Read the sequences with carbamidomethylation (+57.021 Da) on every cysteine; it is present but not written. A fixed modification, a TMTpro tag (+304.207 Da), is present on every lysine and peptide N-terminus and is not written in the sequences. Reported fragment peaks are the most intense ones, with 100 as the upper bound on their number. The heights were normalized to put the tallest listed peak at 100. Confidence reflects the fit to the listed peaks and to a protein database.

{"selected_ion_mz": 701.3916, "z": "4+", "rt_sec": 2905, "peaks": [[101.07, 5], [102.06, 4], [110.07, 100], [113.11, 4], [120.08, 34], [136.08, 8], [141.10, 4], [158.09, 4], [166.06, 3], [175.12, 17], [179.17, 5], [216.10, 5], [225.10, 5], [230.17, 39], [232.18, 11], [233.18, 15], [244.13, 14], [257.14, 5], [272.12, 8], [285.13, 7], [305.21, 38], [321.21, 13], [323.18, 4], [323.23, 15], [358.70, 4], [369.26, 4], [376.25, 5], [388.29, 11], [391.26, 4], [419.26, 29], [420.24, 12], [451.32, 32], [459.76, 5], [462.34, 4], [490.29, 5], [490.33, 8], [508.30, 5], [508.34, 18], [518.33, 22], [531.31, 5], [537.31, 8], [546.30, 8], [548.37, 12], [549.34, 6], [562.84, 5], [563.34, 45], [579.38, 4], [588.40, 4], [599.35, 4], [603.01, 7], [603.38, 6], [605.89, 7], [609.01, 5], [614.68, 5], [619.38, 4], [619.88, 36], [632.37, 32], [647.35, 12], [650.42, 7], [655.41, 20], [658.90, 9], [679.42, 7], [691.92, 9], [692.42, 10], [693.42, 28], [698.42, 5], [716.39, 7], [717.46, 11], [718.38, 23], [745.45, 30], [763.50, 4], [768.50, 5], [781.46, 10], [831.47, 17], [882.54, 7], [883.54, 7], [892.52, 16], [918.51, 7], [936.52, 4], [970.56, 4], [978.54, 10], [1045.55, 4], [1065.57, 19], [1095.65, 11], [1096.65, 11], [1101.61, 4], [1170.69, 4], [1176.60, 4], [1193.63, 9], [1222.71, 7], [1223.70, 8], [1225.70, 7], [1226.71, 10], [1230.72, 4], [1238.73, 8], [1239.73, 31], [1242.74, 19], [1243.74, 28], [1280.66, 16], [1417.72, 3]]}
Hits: {"KATSEIFHSQSFLATGSNLR": "99%"}
Mods: only the fixed ones
Monoisotopic mass: 2801.5321 Da
Share of listed intensity explained: 37%
Backbone bonds with an ion: 13 of 19
Neutral mass: 2801.537 Da
What each peak is:
175.12 y1
546.30 y5
647.35 y6
718.38 y7
831.47 y8
978.54 y9
1065.57 y10
1193.63 y11
1280.66 y12
1417.72 y13
369.26 b1++
563.34 b5++
619.88 b6++
693.42 b7++
508.30 b8+++
537.31 b9+++
609.01 b11+++
158.09 y1-NH3
1176.60 y11-NH3
101.07 imm Q
102.06 imm E
110.07 imm H
120.08 imm F
305.21 tag ion

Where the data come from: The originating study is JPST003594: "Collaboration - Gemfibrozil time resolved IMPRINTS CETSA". The sample comes from Homo sapiens. Sample details: strain: PC3; fraction: 18. The digest was prepared with trypsin. MS2 spectra: HCD, acquired on Q Exactive.